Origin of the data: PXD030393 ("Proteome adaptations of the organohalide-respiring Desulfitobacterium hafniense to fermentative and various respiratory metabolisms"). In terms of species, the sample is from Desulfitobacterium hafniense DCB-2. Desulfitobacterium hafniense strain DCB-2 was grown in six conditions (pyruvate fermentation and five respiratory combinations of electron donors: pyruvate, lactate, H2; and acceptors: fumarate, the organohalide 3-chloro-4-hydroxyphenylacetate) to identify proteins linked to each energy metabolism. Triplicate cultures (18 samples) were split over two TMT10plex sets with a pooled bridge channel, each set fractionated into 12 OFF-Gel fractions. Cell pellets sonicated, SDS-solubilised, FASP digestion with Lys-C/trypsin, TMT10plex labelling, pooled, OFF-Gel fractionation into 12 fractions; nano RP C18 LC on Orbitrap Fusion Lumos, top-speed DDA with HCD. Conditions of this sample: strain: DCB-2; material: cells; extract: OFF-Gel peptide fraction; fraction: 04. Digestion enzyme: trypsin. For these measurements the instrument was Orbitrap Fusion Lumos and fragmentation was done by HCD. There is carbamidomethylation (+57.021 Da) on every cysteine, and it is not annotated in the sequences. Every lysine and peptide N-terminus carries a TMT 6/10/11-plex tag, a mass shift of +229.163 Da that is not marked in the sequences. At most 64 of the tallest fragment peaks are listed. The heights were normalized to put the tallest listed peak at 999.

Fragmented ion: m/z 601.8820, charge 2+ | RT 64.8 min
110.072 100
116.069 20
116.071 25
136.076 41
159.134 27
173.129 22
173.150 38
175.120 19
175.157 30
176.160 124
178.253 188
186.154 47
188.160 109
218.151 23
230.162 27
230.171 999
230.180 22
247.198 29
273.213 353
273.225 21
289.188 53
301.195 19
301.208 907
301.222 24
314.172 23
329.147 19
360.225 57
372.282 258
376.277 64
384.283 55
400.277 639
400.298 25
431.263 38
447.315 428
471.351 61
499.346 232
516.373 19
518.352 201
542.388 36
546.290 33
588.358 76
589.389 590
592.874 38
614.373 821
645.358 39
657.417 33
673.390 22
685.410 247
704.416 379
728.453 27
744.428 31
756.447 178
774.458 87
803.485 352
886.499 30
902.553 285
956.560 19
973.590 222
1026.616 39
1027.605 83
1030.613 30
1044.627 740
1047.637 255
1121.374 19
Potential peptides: {"AVVDAAKA": "firm, 99%"}
Mods: only the fixed ones
Precursor mass error: +4.8 ppm
Intensity explained: 70%
Neutral mass: 1201.749 Da
Specificity: one end was not made by the enzyme
Marked peaks: 447.315 y2; 518.352 y3; 589.389 y4; 704.416 y5; 803.485 y6; 902.553 y7; 301.208 b1; 400.277 b2; 499.346 b3; 614.373 b4; 685.410 b5; 756.447 b6; 273.213 a1; 372.282 a2; 471.351 a3; 657.417 a5; 728.453 a6; 592.874 precursor-H2O 2+; 314.172 internal VVD; 230.171 cleaved tag